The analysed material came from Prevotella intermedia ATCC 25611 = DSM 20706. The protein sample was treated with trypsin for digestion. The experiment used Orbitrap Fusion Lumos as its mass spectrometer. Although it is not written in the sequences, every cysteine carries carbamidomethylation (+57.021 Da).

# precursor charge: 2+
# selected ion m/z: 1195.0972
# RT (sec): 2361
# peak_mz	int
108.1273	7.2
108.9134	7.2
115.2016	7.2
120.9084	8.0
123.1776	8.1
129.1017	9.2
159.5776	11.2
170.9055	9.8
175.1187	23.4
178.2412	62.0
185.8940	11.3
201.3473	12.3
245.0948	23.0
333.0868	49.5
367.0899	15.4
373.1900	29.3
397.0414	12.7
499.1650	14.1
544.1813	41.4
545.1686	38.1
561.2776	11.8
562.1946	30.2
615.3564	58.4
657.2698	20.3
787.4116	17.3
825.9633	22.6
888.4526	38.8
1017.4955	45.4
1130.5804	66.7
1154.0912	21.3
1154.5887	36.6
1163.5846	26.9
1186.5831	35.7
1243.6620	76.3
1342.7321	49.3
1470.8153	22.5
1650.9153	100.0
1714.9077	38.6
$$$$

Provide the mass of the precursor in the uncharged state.
Applying (m/z − 1.00728) × 2 yields 2388.180 Da.

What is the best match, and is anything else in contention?
QTCGDIPM[Oxidation]KVILETGDLNNVR (confident)

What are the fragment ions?
* 1650.9153 = y15-CH4SO
* 1243.6620 = y11
* 1130.5804 = y10
* 615.3564 = y5
* 333.0868 = int(CGD)
* 1342.7321 = y12
* 1017.4955 = y9
* 544.1813 = b5-H2O
* 888.4526 = y8
* 1714.9077 = y15
* 545.1686 = b5-NH3
* 1186.5831 = prec-NH3^2
* 562.1946 = b5
* 373.1900 = int(PM[Oxidation]K)
* 175.1187 = y1
* 245.0948 = int(PM[Oxidation])
* 1470.8153 = y13
* 657.2698 = b6-H2O
* 787.4116 = y7